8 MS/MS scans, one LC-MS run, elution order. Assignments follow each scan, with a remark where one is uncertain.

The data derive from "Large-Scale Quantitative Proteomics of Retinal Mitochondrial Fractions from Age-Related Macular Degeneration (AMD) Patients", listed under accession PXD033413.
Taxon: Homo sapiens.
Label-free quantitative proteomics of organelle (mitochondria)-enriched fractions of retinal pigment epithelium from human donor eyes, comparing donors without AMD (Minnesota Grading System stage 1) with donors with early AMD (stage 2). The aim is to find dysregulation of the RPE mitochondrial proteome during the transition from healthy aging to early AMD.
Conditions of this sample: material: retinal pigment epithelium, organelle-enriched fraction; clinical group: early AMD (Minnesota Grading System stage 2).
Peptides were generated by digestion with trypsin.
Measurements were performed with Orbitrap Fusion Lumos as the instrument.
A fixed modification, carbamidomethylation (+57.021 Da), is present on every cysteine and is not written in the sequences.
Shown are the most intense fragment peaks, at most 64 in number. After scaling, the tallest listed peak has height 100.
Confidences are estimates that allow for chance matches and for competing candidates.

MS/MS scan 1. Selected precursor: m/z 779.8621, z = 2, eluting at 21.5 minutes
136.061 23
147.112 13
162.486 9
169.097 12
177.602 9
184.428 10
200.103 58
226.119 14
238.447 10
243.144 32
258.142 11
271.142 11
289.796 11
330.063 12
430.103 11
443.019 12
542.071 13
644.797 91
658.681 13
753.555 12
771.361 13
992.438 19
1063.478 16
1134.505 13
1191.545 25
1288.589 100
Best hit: AAGAPGAACRPGCSQK (strong)
Modifications: only the fixed ones
Calculated monoisotopic mass: 1557.7140 Da
Precursor mass error: -2.8 ppm
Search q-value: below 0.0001
Matched peaks: y1 = 147.112, y8 = 992.438, y9 = 1063.478, y10 = 1134.505, y11 = 1191.545, y12 = 1288.589, y12++ = 644.797, b3 = 200.103, b4 = 271.142, y2-NH3 = 258.142, a4 = 243.144, int(AP) = 169.097, int(GAP) = 226.119

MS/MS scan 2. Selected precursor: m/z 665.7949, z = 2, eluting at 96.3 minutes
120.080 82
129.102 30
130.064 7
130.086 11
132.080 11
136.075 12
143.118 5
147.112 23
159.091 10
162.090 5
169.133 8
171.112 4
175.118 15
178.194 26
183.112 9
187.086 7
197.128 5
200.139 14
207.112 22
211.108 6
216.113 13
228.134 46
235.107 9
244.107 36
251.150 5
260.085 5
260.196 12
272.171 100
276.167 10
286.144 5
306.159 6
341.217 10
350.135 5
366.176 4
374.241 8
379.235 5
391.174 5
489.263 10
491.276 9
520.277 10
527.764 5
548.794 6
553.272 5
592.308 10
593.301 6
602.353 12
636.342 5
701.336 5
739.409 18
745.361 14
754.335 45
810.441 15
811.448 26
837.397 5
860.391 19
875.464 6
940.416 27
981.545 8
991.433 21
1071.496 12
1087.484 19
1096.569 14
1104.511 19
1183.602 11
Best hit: GWFWGYEETR (very strong)
Modifications: none
Calculated monoisotopic mass: 1329.5778 Da
Precursor mass error: -1.9 ppm
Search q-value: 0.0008
Matched peaks: y1 = 175.118, y2 = 276.167, y6 = 754.335, y7 = 940.416, y8 = 1087.484, b2 = 244.107, b3 = 391.174, a2 = 216.113, int(GYE) = 350.135, imm(F) = 120.080, imm(Y) = 136.075, imm(W) = 159.091

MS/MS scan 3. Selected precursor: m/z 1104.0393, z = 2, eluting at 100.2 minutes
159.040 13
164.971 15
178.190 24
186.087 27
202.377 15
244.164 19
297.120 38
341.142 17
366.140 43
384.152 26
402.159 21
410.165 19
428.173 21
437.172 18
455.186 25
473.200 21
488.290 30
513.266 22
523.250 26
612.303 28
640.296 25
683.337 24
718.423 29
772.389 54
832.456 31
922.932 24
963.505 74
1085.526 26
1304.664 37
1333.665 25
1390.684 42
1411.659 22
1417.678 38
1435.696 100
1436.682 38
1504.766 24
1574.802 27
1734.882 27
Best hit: EGQSAPLLSAHVNMPGSEGLAAA (strong)
Modifications: none
Calculated monoisotopic mass: 2206.0688 Da
Precursor mass error: -2.2 ppm
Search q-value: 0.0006
Matched peaks: y9 = 772.389, y15 = 1411.659, y18 = 1734.882, b4 = 402.159, b5 = 473.200, b7 = 683.337, b13 = 1304.664, b14 = 1435.696, y6-H2O = 513.266, b3-H2O = 297.120, b4-H2O = 384.152, b5-H2O = 455.186, b14-H2O = 1417.678, b19-H2O++ = 922.932, int(GQ) = 186.087

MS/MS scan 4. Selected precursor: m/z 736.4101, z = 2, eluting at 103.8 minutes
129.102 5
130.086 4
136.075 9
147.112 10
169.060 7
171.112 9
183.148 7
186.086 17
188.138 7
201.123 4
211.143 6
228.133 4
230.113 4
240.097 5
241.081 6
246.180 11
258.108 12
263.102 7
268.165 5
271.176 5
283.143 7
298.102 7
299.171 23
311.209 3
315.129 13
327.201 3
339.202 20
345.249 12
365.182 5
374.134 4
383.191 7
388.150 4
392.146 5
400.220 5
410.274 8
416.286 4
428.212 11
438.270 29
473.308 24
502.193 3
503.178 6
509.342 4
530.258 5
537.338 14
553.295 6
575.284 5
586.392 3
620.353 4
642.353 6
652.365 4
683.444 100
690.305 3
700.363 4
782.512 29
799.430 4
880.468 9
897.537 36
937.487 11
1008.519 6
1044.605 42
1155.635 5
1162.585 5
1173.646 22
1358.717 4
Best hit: LGQEFDVPIGAVVK (very strong)
Modifications: none
Calculated monoisotopic mass: 1470.8082 Da
Precursor mass error: -1.8 ppm
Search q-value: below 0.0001
Matched peaks: y1 = 147.112, y2 = 246.180, y3 = 345.249, y4 = 416.286, y5 = 473.308, y6 = 586.392, y7 = 683.444, y8 = 782.512, y9 = 897.537, y10 = 1044.605, y11 = 1173.646, y13 = 1358.717, b2 = 171.112, b3 = 299.171, b4 = 428.212, b5 = 575.284, b6 = 690.305, y1-H2O = 129.102, y1-NH3 = 130.086, y11-H2O = 1155.635, y12-H2O++ = 642.353, a3 = 271.176, a4 = 400.220, int(PI-CO) = 183.148, int(GQ) = 186.086, int(PI) = 211.143, int(GAV) = 228.133, int(QE-CO) = 230.113, int(QE-H2O) = 240.097, int(QE) = 258.108, int(FD) = 263.102, int(PIG) = 268.165, int(GQE) = 315.129, int(GAVV) = 327.201, int(PIGA) = 339.202, int(EFD-H2O) = 374.134, int(EFD) = 392.146, int(PIGAV) = 438.270, int(PIGAVV) = 537.338

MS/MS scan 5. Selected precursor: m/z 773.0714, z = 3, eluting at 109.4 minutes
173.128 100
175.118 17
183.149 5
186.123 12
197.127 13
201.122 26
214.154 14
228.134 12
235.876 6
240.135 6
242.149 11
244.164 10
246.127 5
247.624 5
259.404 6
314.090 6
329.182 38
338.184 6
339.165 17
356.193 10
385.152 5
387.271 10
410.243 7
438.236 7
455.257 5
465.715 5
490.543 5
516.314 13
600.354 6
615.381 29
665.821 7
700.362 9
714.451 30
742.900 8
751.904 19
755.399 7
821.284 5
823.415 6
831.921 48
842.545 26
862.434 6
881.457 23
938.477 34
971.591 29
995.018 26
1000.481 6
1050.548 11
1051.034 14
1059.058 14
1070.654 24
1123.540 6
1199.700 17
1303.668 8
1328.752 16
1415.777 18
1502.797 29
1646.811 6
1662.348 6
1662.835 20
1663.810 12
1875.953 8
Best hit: TVQLNVCSSEEVEKVVEIVR (very strong)
Modifications: only the fixed ones
Calculated monoisotopic mass: 2316.1995 Da
Precursor mass error: -3.1 ppm
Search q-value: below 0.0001
Matched peaks: y1 = 175.118, y3 = 387.271, y4 = 516.314, y5 = 615.381, y6 = 714.451, y7 = 842.545, y8 = 971.591, y9 = 1070.654, y10 = 1199.700, y10++ = 600.354, y11 = 1328.752, y12 = 1415.777, y13 = 1502.797, y13++ = 751.904, y14 = 1662.835, y14++ = 831.921, y15++ = 881.457, y16 = 1875.953, y16++ = 938.477, y17++ = 995.018, y18++ = 1059.058, b2 = 201.122, b3 = 329.182, y13-H2O++ = 742.900, y14-NH3++ = 823.415, a2 = 173.128, int(QL-CO) = 214.154, int(VQ) = 228.134, int(QL) = 242.149, int(QLN) = 356.193

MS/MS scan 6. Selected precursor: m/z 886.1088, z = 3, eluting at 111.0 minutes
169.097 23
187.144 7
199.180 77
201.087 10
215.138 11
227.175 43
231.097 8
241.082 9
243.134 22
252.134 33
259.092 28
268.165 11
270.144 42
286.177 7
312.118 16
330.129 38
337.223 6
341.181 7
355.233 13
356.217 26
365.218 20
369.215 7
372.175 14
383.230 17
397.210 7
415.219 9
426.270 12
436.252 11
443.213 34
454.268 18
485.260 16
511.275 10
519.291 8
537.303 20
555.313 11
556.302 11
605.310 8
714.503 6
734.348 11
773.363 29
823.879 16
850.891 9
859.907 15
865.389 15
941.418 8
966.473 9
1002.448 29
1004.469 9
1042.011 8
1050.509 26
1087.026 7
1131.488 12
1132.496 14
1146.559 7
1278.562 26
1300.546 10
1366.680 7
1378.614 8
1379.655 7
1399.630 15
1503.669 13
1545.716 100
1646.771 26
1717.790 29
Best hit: IIEEAPATIATPAVFEHMEQCAVK via the M+1 peak (strong)
Modifications: only the fixed ones
Calculated monoisotopic mass: 2654.3084 Da
Matched peaks: y5 = 605.310, y6 = 734.348, y7 = 865.389, y8 = 1002.448, y9 = 1131.488, y10 = 1278.562, y13 = 1545.716, y13++ = 773.363, y14 = 1646.771, y14++ = 823.879, y15 = 1717.790, y17++ = 966.473, y19++ = 1050.509, b2 = 227.175, b3 = 356.217, b4 = 485.260, b5 = 556.302, y15-NH3++ = 850.891, y19-NH3++ = 1042.011, a2 = 199.180, int(AP) = 169.097, int(TI-CO) = 187.144, int(EA) = 201.087, int(TI) = 215.138, int(EE-CO) = 231.097, int(EE-H2O) = 241.082, int(IE) = 243.134, int(PAT-H2O) = 252.134, int(EE) = 259.092, int(PAV) = 268.165, int(PAT) = 270.144, int(ATI) = 286.177, int(EEA-H2O) = 312.118, int(EEA) = 330.129, int(APAT) = 341.181, int(TPAV) = 369.215, int(IEE) = 372.175, int(PATI) = 383.230, int(IEEA) = 443.213, int(PATIA) = 454.268, int(PATIAT) = 555.313, y9 13C = 1132.496

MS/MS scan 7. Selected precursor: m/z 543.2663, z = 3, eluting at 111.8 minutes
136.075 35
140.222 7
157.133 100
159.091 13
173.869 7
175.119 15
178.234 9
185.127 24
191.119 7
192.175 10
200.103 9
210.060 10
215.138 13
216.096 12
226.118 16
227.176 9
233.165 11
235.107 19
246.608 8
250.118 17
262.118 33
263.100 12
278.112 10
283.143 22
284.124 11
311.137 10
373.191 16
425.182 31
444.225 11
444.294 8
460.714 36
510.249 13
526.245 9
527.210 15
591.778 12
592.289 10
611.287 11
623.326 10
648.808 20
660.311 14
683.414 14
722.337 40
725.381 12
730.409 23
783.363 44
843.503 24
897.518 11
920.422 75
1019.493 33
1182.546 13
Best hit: ALFNYVHCMFGIR (very strong)
Modifications: only the fixed ones
Calculated monoisotopic mass: 1626.7799 Da
Precursor mass error: -1.8 ppm
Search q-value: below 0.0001
Matched peaks: y1 = 175.119, y5 = 623.326, y6 = 783.363, y7 = 920.422, y7++ = 460.714, y8 = 1019.493, y8++ = 510.249, y9 = 1182.546, y9++ = 591.778, y10++ = 648.808, y11++ = 722.337, b2 = 185.127, a2 = 157.133, int(NY-CO) = 250.118, int(FN) = 262.118, int(NY) = 278.112, int(FNY) = 425.182, imm(Y) = 136.075

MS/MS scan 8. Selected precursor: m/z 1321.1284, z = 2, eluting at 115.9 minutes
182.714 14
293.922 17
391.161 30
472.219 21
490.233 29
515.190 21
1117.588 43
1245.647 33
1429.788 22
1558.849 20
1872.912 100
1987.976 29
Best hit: SAYSVFNPGCEAIQGTLTAEQLER (weak)
Matched peaks: y10 = 1117.588, y11 = 1245.647, y13 = 1429.788, y17 = 1872.912, b4-H2O = 391.161, b5-H2O = 490.233, int(PGCEA) = 515.190